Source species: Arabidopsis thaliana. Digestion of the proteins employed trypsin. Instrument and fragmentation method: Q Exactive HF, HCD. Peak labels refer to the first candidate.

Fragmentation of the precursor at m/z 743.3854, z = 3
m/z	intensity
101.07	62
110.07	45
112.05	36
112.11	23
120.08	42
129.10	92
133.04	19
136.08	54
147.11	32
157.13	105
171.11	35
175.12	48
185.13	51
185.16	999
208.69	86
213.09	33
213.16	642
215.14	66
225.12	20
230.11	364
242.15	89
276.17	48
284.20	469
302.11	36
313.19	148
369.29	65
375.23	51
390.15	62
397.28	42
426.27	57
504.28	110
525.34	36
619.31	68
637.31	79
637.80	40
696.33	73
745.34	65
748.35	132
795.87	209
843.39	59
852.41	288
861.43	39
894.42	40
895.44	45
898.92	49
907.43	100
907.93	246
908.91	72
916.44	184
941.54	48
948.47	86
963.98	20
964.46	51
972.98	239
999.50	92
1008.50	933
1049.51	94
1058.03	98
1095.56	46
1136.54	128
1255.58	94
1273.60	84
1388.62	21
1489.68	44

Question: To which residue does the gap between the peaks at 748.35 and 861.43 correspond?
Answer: Spacing 113.08 -> leucine or isoleucine (L/I), residue mass 113.08.

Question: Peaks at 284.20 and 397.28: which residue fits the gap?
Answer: The interval measures 113.08 and matches leucine or isoleucine (L/I), residue mass 113.08.

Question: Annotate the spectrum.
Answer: 175.12 = y1 +R | 276.17 = y2 +T | 375.23 = y3 +V | 504.28 = y4 +E | 619.31 = y5 +D | 748.35 = y6 +E | 861.43 = y7 +I | 948.47 = y8 +S | 1049.51 = y9 +T | 1136.54 = y10 +S | 1273.60 = y11 +H | 637.31 = y11++ | 1388.62 = y12 +D | 1489.68 = y13 +T | 745.34 = y13++ | 795.87 = y14++ +T | 852.41 = y15++ +L | 916.44 = y16++ +Q | 972.98 = y17++ +L | 1008.50 = y18++ +A | 1058.03 = y19++ +V | 213.16 = b2 +LV | 284.20 = b3 +A | 397.28 = b4 +L | 525.34 = b5 +Q | 1255.58 = y11-H2O | 843.39 = y15-H2O++ | 907.43 = y16-H2O++ | 907.93 = y16-NH3++ | 963.98 = y17-H2O++ | 964.46 = y17-NH3++ | 999.50 = y18-H2O++ | 185.16 = a2 | 369.29 = a4 | 157.13 = int(AL-CO) | 171.11 = int(VA) | 185.13 = int(AL) | 215.14 = int(LT) | 242.15 = int(LQ) | 313.19 = int(ALQ) | 426.27 = int(ALQL) | 101.07 = imm(Q) | 110.07 = imm(H)

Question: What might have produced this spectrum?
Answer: LVALQLTTDHSTSIEDEVTR (0.99)

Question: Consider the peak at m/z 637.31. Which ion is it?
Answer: The identity of the m/z 637.31 peak is y11++: the last 11 residues (HSTSIEDEVTR), charge 2+.

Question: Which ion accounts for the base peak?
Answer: m/z 185.16 is a2: the first 2 residues (LV), charge 1+, minus CO.

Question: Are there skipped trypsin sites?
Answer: Missed sites: 0.